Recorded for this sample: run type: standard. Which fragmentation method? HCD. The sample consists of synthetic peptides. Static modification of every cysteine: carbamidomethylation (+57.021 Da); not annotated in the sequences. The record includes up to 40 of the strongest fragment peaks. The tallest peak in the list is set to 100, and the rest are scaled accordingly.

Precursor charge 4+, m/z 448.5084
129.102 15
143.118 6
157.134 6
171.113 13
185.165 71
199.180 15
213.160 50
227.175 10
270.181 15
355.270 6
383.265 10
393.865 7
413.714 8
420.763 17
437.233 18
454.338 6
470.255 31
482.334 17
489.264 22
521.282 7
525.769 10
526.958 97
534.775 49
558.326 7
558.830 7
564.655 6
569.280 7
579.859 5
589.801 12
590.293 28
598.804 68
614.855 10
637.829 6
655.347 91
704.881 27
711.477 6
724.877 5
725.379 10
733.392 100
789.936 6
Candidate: VLLGVIQELEKGEAHR, probability 99%
Modifications: none
Monoisotopic mass: 1790.0050 Da
Explained intensity: 89%
Bond coverage: 10 of 15
Precursor neutral mass: 1790.004 Da
Order taken from the database: E10-K11, G12-R16
Fragment ions:
ion	m/z
y5	569.280
y7++	413.714
y8++	470.255
y9++	534.775
y10++	598.804
y11++	655.347
y11+++	437.233
y12++	704.881
y13++	733.392
y13+++	489.264
y14++	789.936
y14+++	526.958
y15+++	564.655
b2	213.160
b4	383.265
b5	482.334
y9-H2O++	525.769
y10-H2O++	589.801
y10-NH3++	590.293
y13-NH3++	724.877
a2	185.165
a4	355.270
a5	454.338
internal LG-CO	143.118
internal LG	171.113
internal LL-CO	199.180
internal LL	227.175
internal LGV	270.181